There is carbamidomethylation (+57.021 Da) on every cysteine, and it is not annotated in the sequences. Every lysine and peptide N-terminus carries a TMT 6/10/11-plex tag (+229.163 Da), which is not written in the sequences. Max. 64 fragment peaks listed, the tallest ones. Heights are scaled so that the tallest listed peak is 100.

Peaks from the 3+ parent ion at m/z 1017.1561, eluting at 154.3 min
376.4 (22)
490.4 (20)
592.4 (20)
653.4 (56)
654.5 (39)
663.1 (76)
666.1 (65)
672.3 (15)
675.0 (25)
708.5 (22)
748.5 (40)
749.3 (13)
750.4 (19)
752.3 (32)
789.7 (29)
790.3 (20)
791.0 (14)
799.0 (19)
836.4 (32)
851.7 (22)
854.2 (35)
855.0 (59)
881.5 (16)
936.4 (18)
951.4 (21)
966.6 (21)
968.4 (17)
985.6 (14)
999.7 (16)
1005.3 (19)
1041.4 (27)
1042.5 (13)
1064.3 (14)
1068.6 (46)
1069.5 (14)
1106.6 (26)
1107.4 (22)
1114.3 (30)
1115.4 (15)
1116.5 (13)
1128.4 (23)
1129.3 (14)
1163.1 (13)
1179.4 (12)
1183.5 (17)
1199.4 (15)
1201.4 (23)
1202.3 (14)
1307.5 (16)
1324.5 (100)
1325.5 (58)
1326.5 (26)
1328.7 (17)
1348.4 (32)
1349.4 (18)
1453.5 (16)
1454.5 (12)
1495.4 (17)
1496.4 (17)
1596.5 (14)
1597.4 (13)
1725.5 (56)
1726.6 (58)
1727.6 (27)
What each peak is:
y2+ +NK 490.4
y3+ +Y 653.4
y4+ +V 752.3
y5+ +E 881.5
y6+ +C 1041.4
y7+ +S 1128.4
y9+ +PV 1324.5
y9++ 663.1
y10+ +E 1453.5
y12++ +FT 851.7
y14++ +SF 968.4
b5+ 836.4
b6+ +D 951.4
b7+ +Y 1114.3
b8+ +S 1201.4
b9+ +F 1348.4
b10+ +F 1495.4
b10++ 748.5
b11+ +T 1596.5
b11++ 799.0
b12+ +E 1725.5
b15++ +PVS 1005.3
b18++ +CEV 1199.4
y9-NH3+ 1307.5
b8-H2O+ 1183.5
b11-H2O++ 789.7
b12-H2O++ 854.2
b20-H2O++ or y20++ 1328.7
y6+ 13C 1042.5
b7+ 13C 1115.4
y7+ 13C 1129.3
b8+ 13C 1202.3
y9+ 13C 1325.5
b9+ 13C 1349.4
y10+ 13C 1454.5
b10+ 13C 1496.4
b11+ 13C 1597.4
b12+ 13C 1726.6
Match: YETNVDYSFFTEPVSCEVYNK
Probability: 0.99
Chemical formula: C133[13C]8H203N27[15N]2O44S
Calculated monoisotopic mass: 3048.4469 Da
Explained intensity: 64%
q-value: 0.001
Source protein: Kin of IRRE-like protein 1 (Kirrel1, Q80W68)
Position in protein: 304-324
Protein's organism: Mus musculus
Observed mass: 3048.446 Da

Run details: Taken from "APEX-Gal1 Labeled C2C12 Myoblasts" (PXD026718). The biological material was derived from Mus musculus. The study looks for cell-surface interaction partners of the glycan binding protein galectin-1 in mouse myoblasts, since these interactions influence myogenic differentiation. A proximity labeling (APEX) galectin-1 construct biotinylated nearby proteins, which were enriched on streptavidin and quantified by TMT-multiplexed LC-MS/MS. Experimental condition: strain: C2C12; material: myoblast cells; treatment: APEX-galectin-1 proximity labeling; extract: streptavidin enrichment of biotinylated proteins. Digestion protease: trypsin. Fragmentation by CID; spectra measured on Orbitrap Fusion. Fragments were measured at unit resolution, so match them within 0.5 m/z.